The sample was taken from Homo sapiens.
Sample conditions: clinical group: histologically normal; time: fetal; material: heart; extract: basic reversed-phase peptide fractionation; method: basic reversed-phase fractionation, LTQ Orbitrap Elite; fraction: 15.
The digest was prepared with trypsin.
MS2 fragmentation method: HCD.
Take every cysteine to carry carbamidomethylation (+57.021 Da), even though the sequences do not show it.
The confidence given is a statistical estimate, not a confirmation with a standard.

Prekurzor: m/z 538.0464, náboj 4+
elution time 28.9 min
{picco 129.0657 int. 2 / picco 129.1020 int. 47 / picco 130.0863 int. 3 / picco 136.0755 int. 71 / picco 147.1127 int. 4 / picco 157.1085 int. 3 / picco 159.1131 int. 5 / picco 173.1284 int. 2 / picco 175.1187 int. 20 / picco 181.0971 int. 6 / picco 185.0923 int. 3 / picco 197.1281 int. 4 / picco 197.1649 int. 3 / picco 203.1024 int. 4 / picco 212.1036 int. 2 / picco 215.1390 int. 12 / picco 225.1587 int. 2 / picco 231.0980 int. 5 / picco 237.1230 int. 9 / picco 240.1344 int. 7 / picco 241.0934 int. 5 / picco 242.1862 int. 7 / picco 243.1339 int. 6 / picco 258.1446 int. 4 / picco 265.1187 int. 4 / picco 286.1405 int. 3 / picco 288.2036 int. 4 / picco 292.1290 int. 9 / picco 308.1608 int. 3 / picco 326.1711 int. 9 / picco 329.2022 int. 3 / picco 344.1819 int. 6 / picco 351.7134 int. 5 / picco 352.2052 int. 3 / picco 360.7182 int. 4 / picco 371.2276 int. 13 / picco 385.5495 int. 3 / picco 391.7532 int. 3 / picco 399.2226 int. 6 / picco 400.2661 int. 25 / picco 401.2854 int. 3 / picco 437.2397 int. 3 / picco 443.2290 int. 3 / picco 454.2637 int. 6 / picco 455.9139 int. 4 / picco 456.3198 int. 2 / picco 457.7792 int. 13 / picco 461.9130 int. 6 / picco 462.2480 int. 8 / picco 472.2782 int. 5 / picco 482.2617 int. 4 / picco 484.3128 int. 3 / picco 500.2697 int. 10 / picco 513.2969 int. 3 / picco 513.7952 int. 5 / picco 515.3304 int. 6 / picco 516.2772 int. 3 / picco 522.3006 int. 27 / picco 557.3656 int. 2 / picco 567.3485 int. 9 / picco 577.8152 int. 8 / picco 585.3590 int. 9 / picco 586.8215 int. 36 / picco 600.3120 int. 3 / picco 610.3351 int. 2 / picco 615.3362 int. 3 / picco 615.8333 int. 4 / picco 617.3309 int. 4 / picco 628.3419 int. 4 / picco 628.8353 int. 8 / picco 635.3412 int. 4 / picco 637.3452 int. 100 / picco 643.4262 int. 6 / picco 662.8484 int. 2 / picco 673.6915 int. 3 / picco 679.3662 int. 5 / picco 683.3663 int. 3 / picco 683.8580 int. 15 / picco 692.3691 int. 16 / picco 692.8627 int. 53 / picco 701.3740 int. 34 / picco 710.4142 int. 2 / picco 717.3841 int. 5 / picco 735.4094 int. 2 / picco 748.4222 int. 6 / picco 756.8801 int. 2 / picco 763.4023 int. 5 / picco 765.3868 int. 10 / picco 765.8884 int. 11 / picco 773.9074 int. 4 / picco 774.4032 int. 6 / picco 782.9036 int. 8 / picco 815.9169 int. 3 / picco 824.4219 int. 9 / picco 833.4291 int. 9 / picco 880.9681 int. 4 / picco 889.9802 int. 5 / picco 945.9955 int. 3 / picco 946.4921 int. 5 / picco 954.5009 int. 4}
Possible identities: {"IKELTYQTEEDRKNLLR": "99%"}
Elemental formula: C93H157N27O31
Monoisotopic mass: 2148.1539 Da
Error: +1.2 ppm
Share of listed intensity explained: 71%
Order taken from the database: none
Assigned peaks: imm(Y) 136.0755, y1-H2O 157.1085, y1 175.1187, int(LT-H2O) 197.1281, int(TE-CO) 203.1024, int(LT) 215.1390, b2-NH3 225.1587, int(TE) 231.0980, int(TY-CO) 237.1230, int(KE-H2O) 240.1344, b2 242.1862, int(EL) 243.1339, int(KE) 258.1446, int(TY) 265.1187, y2 288.2036, int(YQ) 292.1290, int(ELT-H2O) 326.1711, int(ELT) 344.1819, b3 371.2276, y6-NH3++ 391.7532, y6++ 400.2661, y3 401.2854, a4 456.3198, y7++ 457.7792, int(KELT) 472.2782, b4 484.3128, y8-H2O++ 513.2969, y4 515.3304, y8++ 522.3006, a5 557.3656, b5-H2O 567.3485, y9-H2O++ 577.8152, b5 585.3590, y9++ 586.8215, y10-H2O++ 628.3419, y10-NH3++ 628.8353, y10++ 637.3452, y5 643.4262, y16+++ 679.3662, y11-H2O++ 692.3691, y11-NH3++ 692.8627, y11++ 701.3740, b6 748.4222, y12-H2O++ 773.9074, y12-H2O++ isotope 774.4032, y12++ 782.9036, y13-H2O++ 824.4219, y13++ 833.4291, y14-H2O++ 880.9681, y14++ 889.9802, y15++ 954.5009